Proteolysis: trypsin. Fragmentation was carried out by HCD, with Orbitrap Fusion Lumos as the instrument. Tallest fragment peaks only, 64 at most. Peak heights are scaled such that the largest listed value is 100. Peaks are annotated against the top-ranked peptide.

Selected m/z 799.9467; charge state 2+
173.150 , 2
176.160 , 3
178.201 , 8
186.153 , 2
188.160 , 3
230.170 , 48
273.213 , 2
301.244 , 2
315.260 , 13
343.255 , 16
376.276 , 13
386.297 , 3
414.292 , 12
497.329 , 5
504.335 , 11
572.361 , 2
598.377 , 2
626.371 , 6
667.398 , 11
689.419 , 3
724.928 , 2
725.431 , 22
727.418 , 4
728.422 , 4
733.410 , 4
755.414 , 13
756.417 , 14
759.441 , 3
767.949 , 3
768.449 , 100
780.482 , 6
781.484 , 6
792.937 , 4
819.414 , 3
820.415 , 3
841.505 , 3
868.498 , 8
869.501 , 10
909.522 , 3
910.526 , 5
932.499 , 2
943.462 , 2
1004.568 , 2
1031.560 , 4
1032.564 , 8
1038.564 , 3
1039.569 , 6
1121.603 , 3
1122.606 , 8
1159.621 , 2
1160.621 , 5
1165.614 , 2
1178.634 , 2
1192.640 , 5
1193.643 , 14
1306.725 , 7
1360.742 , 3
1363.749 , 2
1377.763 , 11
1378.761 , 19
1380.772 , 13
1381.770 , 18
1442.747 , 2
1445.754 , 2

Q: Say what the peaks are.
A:
376.276: y1+ +K[TMT6plex]
504.335: y2+ +Q
667.398: y3+ +Y
780.482: y4+ +I
909.522: y5+ +E
1038.564: y6+ +E
343.255: b1+ +[TMT6plex]-L
414.292: b2+ +A
819.414: b5+ +M[Oxidation]EE
932.499: b6+ +I
1121.603: y7-CH4SO+
1192.640: y8-CH4SO+
497.329: b3-CH4SO+
626.371: b4-CH4SO+
755.414: b5-CH4SO+
868.498: b6-CH4SO+
1031.560: b7-CH4SO+
1159.621: b8-CH4SO+
315.260: a1+
386.297: a2+
767.949: p-CH4SO++
230.170: intact tag
781.484: y4+ isotope

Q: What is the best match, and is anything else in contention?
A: [TMT6plex]-LAM[Oxidation]EEIYQK[TMT6plex]
Confidence in the match: near certain

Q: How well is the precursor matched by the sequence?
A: Calculated m/z 799.9468 implies an error of -0.2 ppm.

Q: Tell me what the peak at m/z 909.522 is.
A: That peak, m/z 909.522, is y5+: the last 5 residues (EIYQK), charge 1+.

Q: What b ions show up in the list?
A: b1, b2, b5 and b6.